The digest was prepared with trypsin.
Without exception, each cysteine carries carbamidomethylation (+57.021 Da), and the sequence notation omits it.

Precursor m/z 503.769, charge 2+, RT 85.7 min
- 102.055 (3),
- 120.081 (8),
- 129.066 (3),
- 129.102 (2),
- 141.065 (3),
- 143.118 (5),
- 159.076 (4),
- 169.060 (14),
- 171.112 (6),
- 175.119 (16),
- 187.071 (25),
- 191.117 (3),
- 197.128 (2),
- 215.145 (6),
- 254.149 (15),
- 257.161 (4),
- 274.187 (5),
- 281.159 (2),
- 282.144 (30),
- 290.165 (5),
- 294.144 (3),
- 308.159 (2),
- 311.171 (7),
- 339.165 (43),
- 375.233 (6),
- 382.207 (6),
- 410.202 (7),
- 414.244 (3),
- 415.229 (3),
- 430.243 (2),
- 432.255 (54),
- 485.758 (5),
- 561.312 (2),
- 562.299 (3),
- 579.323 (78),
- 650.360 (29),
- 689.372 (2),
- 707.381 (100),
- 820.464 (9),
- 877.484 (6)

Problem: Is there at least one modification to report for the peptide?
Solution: Nope.

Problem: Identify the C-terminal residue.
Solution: Arginine (R)

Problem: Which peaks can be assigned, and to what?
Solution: 102.055: a1 | 120.081: Imm-F | 129.066: internal-GA | 143.118: internal-GL-CO | 159.076: a2 | 169.060: b2-H2O | 171.112: internal-GL | 175.119: y1 | 187.071: b2 | 257.161: y2-NH3 | 274.187: y2 | 281.159: y5-H2O^2 | 282.144: b3-H2O | 290.165: y5^2 | 339.165: b4-H2O | 375.233: y3 | 410.202: b5-H2O | 414.244: y4-H2O | 415.229: y4-NH3 | 430.243: y9-H2O^2 | 432.255: y4 | 561.312: y5-H2O | 562.299: y5-NH3 | 579.323: y5 | 650.360: y6 | 689.372: y7-H2O | 707.381: y7 | 820.464: y8 | 877.484: y9

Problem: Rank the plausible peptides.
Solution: EGLGAFGTVR
Conf.: high